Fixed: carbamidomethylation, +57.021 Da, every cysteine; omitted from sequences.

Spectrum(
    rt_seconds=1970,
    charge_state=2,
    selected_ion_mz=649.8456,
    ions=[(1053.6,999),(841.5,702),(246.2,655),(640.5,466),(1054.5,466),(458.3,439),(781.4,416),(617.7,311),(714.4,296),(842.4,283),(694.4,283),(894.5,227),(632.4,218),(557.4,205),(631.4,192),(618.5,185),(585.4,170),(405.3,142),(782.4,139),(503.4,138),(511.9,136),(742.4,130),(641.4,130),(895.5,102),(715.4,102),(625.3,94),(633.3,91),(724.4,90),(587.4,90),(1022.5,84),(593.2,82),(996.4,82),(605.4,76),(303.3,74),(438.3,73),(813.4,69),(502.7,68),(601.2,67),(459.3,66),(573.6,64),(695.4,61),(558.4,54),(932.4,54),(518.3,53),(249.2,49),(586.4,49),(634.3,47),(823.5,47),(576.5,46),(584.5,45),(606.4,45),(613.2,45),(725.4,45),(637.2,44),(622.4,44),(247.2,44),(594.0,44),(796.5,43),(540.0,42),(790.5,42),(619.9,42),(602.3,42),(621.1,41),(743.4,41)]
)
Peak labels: y2 (246.2), a2 (249.2), b3 (405.3), y4 (458.3), y4 iso1 (459.3), y9++ (511.9), b4 (518.3), y5 (557.4), y5 iso1 (558.4), b5-H2O (587.4), b5 (605.4), parent-H2O++ (640.5), y6 (694.4), y6 iso1 (695.4), a6 (714.4), b6-H2O (724.4), b6 (742.4), b6 iso1 (743.4), y7 (781.4), y7 iso1 (782.4), a7 (813.4), b7-H2O (823.5), b7 (841.5), b7 iso1 (842.4), y8 (894.5), y8 iso1 (895.5), y9 (1022.5), b9 (1053.6), b9 iso1 (1054.5)
Likeliest peptide: LYQLSHVPDAR 99%
Mods: none | Precursor error: -1.0 ppm | Intensity explained: 70% | Backbone bonds with an ion: 7 of 10 | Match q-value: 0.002 | Protein: Rhodanese domain-containing protein (CHLRE_01g028950v5, A0A2K3E6L6) | Species: Chlamydomonas reinhardtii | Neutral mass: 1297.677 Da | Termini: one end was not made by the enzyme | Order taken from the database: L1-Y2, P8-D9, A10-R11

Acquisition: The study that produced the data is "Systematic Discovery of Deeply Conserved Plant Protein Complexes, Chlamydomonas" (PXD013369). The sample was sourced from Chlamydomonas reinhardtii. Cleavage enzyme: trypsin. Dissociation method: CID. Low-resolution MS/MS; allow 0.5 m/z on fragment masses.